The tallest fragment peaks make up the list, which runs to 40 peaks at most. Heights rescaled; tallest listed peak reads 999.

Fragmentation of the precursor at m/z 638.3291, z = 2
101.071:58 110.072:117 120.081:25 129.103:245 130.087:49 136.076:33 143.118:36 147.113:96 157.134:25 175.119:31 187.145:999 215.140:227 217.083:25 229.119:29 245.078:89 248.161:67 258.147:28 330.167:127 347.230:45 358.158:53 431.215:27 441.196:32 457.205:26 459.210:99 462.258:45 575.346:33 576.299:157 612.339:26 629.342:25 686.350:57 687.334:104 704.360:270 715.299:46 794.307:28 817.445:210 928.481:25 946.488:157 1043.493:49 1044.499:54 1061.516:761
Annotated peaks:
- y1, 147.113
- y2, 248.161
- y3, 347.230
- y4, 462.258
- y5, 576.299
- y6, 704.360
- y7, 817.445
- y8, 946.488
- y9, 1061.516
- b2, 215.140
- b3, 330.167
- b4, 459.210
- y1-H2O, 129.103
- y1-NH3, 130.087
- y6-H2O, 686.350
- y6-NH3, 687.334
- y8-H2O, 928.481
- b4-H2O, 441.196
- a2, 187.145
- a4, 431.215
- internal DE-CO, 217.083
- internal LD, 229.119
- internal DE, 245.078
- internal QNDV, 457.205
- immonium Q, 101.071
Peptide: TLDEIQNDVTK, 99%
Modifications: none; Molecular formula: C53H90N14O22; Calculated mass: 1274.6354 Da; Error: +6.5 ppm; Matched intensity: 87%; Cleavages seen: 9 of 10; Protein's organism: Methanococcus maripaludis; Order not fixed by the main ion series: T1-L2

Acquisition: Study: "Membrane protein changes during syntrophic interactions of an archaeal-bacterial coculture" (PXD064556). Species in the dataset: Nitratidesulfovibrio vulgaris str. Hildenborough and Methanococcus maripaludis S2. The sample: material: whole cells; medium: CCMA medium, anaerobic, 37 °C; time: stationary phase. The peptides result from digestion with trypsin. The spectra come from Orbitrap Exploris 480, and fragmentation was by HCD.